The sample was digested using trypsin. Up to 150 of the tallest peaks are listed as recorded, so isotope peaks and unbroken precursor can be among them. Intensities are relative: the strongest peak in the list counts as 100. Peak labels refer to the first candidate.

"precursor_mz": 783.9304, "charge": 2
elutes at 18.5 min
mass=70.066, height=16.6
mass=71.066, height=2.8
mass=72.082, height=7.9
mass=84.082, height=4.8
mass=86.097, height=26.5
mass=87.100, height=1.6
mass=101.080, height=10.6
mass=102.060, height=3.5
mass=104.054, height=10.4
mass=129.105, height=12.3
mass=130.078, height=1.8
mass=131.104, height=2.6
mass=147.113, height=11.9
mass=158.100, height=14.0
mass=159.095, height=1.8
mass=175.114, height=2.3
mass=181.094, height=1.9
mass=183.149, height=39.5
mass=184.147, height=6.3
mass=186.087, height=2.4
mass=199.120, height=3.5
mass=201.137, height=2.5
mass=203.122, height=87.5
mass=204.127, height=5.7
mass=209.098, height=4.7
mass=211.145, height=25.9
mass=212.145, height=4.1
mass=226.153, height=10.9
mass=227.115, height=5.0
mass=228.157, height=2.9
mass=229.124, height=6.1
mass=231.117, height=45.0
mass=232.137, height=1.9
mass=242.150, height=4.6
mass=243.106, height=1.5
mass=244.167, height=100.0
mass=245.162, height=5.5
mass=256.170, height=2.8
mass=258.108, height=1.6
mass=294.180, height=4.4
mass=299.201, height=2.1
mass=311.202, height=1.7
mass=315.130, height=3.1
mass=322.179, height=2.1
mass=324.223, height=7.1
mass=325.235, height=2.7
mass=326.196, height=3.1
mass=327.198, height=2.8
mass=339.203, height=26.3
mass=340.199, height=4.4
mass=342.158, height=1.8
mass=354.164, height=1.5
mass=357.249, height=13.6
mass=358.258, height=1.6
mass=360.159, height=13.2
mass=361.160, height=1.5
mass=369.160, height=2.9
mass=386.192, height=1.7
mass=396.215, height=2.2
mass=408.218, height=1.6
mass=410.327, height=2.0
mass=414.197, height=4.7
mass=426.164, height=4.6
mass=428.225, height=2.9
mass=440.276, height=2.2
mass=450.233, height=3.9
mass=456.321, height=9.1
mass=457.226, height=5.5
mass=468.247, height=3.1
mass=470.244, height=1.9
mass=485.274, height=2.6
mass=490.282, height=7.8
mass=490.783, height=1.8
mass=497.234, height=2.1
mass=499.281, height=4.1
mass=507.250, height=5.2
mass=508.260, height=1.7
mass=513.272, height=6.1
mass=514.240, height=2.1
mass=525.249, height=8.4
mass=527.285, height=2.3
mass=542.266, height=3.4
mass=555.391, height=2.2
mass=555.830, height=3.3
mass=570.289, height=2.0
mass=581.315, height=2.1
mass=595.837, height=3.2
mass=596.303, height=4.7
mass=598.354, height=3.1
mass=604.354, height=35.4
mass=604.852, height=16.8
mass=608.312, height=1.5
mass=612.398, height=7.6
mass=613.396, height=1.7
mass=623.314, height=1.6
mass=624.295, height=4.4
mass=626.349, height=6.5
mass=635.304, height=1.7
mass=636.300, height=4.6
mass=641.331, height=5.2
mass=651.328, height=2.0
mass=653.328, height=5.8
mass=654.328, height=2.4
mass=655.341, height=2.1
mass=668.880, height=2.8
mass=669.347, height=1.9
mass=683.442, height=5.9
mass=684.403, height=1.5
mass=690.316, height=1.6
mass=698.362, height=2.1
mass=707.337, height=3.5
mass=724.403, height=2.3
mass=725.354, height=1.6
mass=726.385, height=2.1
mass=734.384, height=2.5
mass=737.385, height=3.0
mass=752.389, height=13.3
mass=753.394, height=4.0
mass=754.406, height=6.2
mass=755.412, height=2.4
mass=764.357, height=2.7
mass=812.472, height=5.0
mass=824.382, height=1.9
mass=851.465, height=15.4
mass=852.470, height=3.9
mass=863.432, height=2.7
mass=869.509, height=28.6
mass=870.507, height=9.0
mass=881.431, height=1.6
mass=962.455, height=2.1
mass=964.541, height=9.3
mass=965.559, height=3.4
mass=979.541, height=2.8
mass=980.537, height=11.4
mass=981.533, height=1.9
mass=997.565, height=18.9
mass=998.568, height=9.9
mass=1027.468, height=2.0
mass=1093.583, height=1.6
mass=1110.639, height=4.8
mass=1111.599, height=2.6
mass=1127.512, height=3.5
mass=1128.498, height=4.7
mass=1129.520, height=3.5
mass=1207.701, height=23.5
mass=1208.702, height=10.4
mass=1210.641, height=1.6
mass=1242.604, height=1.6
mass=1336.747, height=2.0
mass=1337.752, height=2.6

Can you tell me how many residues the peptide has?
15 amino acid residues.

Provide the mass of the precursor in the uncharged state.
The expression (m/z − 1.00728) × 2 evaluates to 1565.846 Da.

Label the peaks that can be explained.
147.113,y1
244.167,y2
357.249,y3
456.321,y4
555.391,y5
612.398,y6
683.442,y7
812.472,y8
869.509,y9
997.565,y10
499.281,y10(2+)
1110.639,y11
555.830,y11(2+)
1207.701,y12
604.354,y12(2+)
1336.747,y13
668.880,y13(2+)
231.117,b2
360.159,b3
570.289,b5
698.362,b6
1210.641,b12
129.105,y1-H2O
226.153,y2-H2O
979.541,y10-H2O
980.537,y10-NH3
490.282,y10-H2O(2+)
595.837,y12-NH3(2+)
342.158,b3-H2O
737.385,b7-H2O
203.122,a2
183.149,int PI-CO
186.087,int QG
211.145,int PI
242.150,int IQ
256.170,int GVV
258.108,int GEA
315.130,int QGE
327.198,int AGVV
339.203,int PIQ
468.247,int EPIQ
596.303,int PIQGEA
70.066,imm P
72.082,imm V
84.082,imm K-NH3
86.097,imm L/I
104.054,imm M
87.100,imm L/I+i
204.127,a2+i
212.145,int PI+i
358.258,y3+i
361.160,b3+i
490.783,y10-H2O(2+)+i
604.852,y12(2+)+i
613.396,y6+i
870.507,y9+i
981.533,y10-NH3+i
998.568,y10+i
1208.702,y12+i
1337.752,y13+i

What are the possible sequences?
{"MVEPIQGEAGVVIPK": 0.99}

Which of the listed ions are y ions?
y1, y2, y3, y4, y5, y6, y7, y8, y9, y10, y11, y12 and y13.